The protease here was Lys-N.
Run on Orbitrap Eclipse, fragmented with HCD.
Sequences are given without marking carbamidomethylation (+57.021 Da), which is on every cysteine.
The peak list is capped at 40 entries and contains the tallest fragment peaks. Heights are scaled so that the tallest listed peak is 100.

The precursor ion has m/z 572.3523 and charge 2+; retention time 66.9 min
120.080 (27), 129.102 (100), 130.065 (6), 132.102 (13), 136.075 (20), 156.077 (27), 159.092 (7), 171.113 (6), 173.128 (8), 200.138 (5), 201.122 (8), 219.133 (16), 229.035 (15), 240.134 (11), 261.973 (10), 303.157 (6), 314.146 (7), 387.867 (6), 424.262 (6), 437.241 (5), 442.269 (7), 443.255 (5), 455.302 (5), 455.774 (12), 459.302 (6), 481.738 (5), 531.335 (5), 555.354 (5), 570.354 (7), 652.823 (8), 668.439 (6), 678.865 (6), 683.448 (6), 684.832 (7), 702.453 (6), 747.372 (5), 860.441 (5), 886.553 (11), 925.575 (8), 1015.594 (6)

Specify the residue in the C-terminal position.
That is leucine or isoleucine (L/I).

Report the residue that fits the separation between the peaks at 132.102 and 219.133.
For a gap of 87.031, the match is serine (S), with residue mass 87.032.

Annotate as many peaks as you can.
132.102 (y1) | 201.122 (y2-H2O) | 219.133 (y2) | 240.134 (b2-H2O) | 424.262 (b4-H2O) | 442.269 (b4) | 443.255 (y4-H2O) | 570.354 (b5) | 683.448 (b6) | 702.453 (y6) | 886.553 (y8) | 925.575 (b8) | 1015.594 (y9)

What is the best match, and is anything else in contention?
KEAIKILESL
How sure: 99%

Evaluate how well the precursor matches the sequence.
We calculate m/z 572.3528, so the error is -0.9 ppm.